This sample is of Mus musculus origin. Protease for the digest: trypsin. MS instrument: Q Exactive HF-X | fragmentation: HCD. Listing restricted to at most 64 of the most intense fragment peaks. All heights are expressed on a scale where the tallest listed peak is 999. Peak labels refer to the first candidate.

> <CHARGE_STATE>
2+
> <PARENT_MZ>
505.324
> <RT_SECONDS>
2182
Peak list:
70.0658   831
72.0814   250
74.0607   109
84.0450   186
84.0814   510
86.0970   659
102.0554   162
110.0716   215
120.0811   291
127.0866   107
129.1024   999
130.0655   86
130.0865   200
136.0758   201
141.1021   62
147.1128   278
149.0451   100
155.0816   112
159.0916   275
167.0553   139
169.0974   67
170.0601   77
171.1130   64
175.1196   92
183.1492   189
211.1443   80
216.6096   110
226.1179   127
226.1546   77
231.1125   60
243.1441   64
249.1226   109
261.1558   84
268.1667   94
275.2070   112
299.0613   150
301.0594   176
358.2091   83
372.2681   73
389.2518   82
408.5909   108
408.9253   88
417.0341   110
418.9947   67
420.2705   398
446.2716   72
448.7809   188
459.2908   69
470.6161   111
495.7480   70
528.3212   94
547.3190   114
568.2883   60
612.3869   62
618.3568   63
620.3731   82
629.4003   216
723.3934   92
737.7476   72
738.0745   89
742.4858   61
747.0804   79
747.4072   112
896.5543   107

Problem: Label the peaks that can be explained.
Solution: 70.07: imm(P); 84.08: imm(K-NH3); 86.10: imm(L/I); 129.10: y1-H2O; 130.09: y1-NH3; 147.11: y1; 171.11: b2; 268.17: b3; 275.21: y2; 420.27: y8^2; 448.78: y9^2; 459.29: y4; 620.37: b7-H2O; 629.40: y6; 742.49: y7; 896.55: y9

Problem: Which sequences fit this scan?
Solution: IGPLGLSPKK, probability 99%

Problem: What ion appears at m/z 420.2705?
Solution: The ion y8^2 gives the peak at m/z 420.2705; it corresponds to the last 8 residues (PLGLSPKK), charge 2+.

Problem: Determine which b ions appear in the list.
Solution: b2 and b3.

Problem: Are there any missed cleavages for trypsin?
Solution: 1 altogether: after K9.

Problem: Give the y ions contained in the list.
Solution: y1, y2, y4, y6, y7, y8 and y9.